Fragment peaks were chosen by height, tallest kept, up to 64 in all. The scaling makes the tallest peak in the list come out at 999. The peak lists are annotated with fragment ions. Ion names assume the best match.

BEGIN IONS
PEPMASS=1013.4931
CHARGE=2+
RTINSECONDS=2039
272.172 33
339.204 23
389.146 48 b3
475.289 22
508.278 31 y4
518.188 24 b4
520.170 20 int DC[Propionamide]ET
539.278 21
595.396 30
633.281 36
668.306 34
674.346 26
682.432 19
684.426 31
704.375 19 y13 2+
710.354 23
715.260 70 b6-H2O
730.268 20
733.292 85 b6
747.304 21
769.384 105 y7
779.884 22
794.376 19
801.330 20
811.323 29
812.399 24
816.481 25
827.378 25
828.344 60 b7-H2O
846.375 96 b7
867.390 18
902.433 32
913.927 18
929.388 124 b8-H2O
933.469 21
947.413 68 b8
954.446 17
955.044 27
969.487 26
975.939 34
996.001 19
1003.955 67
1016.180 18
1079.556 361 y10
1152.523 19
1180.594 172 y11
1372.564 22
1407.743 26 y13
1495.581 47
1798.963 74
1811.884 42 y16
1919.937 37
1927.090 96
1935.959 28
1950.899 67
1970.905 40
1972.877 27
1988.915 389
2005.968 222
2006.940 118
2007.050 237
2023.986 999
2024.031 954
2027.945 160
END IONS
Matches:
1. VDC[Propionamide]ETNLTPNVGGFFVDK | 0.90
Mods: propionamide on C3
Elemental formula: C89H136N22O30S
Calculated monoisotopic mass: 2024.9513 Da
Explained intensity: 24%
Bonds covered: 9 of 17
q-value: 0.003
Taxon: Mus musculus
Order taken from the database: V1-D2, P9-V11, G12-F14, F15-K18

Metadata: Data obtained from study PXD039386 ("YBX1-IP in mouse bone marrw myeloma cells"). The origin of the sample is Mus musculus. Recorded for this sample: material: bone marrow myeloma cells; treatment: immunoprecipitation with anti-YBX1 antibody; extract: YBX1 immunoprecipitate, in-gel trypsin digest. Digestion: trypsin. Acquisition details: instrument Q Exactive HF, fragmentation CID.